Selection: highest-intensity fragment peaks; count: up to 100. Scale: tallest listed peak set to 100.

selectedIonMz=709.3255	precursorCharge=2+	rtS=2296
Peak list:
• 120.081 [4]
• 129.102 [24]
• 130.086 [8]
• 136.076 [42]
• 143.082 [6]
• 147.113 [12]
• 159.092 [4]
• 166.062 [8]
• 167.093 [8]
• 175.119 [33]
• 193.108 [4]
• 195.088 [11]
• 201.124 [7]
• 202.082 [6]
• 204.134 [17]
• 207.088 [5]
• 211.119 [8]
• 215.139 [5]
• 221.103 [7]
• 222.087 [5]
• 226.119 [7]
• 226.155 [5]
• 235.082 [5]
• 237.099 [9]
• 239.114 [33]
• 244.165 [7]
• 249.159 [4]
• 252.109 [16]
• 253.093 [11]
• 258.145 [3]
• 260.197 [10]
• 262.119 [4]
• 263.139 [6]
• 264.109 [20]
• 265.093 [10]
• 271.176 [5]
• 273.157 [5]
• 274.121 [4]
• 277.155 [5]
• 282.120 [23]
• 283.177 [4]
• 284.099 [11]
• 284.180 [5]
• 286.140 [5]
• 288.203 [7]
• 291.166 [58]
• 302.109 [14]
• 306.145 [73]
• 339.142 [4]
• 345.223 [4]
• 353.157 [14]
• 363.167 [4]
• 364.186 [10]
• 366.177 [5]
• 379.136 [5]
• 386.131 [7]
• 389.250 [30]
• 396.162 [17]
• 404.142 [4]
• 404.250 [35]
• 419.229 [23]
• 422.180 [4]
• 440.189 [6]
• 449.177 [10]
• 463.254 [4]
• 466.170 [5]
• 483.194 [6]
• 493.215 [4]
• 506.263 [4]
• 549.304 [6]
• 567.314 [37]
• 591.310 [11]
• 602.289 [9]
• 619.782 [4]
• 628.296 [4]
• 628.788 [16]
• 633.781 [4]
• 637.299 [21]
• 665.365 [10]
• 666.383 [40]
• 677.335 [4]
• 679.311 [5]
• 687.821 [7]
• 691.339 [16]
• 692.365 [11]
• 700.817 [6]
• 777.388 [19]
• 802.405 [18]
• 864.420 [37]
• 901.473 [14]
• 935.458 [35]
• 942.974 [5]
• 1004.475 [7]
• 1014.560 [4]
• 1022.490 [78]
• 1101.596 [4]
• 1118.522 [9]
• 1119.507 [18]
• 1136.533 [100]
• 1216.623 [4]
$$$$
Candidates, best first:
1. [Carbamyl]-THNSASWSDTLR, very high, 99%
PTMs: carbamylation on the N-terminus
Calculated monoisotopic mass: 1416.6382 Da
Precursor error: -1.2 ppm
Cleavages seen: 10 of 11
Source protein: Granzyme A (GZMA, P12544)
Protein positions: 156-167
Neutral mass: 1416.636 Da
Annotated peaks: [(1136.533, "y10"), (1022.490, "y9"), (864.420, "y7"), (935.458, "y8"), (175.119, "y1"), (389.250, "y3"), (282.120, "b2"), (637.299, "y11^2+"), (264.109, "b2-H2O"), (777.388, "y6"), (1119.507, "y10-NH3"), (396.162, "b3"), (628.788, "y11-NH3^2+"), (591.310, "y5"), (449.177, "b8-NH3^2+"), (1118.522, "y10-H2O"), (1004.475, "y9-H2O"), (288.203, "y2"), (700.817, "precursor-NH3^2+"), (483.194, "b4"), (466.170, "b4-NH3"), (379.136, "b3-NH3"), (271.176, "y2-NH3"), (159.092, "imm(W)"), (628.296, "y11-H2O^2+"), (339.142, "int(HNS)")]

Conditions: The sample derives from Homo sapiens. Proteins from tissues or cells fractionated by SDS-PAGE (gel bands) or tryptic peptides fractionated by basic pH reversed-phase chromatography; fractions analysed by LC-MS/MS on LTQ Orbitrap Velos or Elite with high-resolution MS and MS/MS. The sample: clinical group: histologically normal; time: adult; material: CD4+ T cells; extract: basic reversed-phase peptide fractionation; method: basic reversed-phase fractionation, LTQ Orbitrap Elite; fraction: 15. The proteins underwent trypsin digestion. The method of fragmentation was HCD.